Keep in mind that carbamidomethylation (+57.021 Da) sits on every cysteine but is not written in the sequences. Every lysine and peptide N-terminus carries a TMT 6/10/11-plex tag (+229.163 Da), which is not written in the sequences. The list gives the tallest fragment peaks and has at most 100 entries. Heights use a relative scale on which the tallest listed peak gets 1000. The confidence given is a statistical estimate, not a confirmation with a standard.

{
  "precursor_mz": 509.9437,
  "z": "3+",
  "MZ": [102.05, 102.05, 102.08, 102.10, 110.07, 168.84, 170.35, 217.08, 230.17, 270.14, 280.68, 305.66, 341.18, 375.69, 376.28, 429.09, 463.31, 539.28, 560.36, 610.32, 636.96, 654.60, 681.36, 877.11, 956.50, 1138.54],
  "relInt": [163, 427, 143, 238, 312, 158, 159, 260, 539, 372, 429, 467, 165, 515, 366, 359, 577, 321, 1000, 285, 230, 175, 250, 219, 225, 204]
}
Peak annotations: y3 560.36 | y2 463.31 | intact tag 230.17 | b6-H2O^2 375.69 | b4^2 305.66 | y3^2 280.68 | Imm-E 102.05 | b3^2 270.14 | y1 376.28 | b3 539.28 | Imm-H 110.07 | b4 610.32 | internal-SE 217.08 | b5 681.36 | b5^2 341.18
Ranked matches: {"HGDAASEAPSK": "high, 99%"}
PTMs: only the fixed ones
Precursor error: -0.1 ppm
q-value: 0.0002
Protein match: Chromogranin-A (Chga, P10354)
Location: 132-142

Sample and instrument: Organism: Rattus norvegicus. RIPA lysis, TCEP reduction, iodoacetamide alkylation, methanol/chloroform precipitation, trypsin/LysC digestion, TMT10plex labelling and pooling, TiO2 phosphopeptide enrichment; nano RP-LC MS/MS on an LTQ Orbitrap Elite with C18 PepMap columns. Conditions of this sample: strain: INS-1E; material: cell lysate; medium: Krebs-Ringer bicarbonate HEPES buffer; extract: TiO2 phosphopeptide-enriched; multiplexed conditions: high glucose 16.7 mM and low glucose 2.5 mM at 5, 30 and 60 min. The sample was digested using trypsin. Data acquired on LTQ Orbitrap Elite.